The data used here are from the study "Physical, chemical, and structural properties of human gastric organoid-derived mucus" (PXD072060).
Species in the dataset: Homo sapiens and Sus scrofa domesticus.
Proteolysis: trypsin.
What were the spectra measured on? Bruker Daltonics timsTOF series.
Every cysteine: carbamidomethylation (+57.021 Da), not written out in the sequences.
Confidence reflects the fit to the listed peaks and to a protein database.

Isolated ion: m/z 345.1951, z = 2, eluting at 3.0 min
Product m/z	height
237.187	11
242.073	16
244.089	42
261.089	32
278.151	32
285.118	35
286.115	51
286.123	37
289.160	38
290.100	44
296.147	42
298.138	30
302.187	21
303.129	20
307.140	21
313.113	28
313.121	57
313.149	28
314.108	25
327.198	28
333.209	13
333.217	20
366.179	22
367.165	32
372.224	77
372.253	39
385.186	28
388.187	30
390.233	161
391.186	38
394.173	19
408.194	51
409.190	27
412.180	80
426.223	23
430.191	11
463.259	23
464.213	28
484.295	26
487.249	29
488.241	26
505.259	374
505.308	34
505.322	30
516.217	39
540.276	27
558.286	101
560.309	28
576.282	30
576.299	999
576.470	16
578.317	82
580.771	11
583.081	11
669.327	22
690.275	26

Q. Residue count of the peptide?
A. Its length is 7 residues.

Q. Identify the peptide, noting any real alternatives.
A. IADGSVK (confident, 98%)

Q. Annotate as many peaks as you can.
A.
333.217,y3+
372.224,y4-H2O+
390.233,y4+
487.249,y5-H2O+
488.241,y5-NH3+
505.259,y5+
558.286,y6-H2O+
576.299,y6+

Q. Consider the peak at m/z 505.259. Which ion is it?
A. The signal at m/z 505.259 corresponds to y5+, namely the last 5 residues (DGSVK), charge 1+.

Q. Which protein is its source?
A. Aldo-keto reductase family 1 member C1 (AKR1C1, Q04828, Homo sapiens), residues 69 to 75; number of other genes with the same peptide: 3.

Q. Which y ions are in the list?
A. y3, y4, y5 and y6.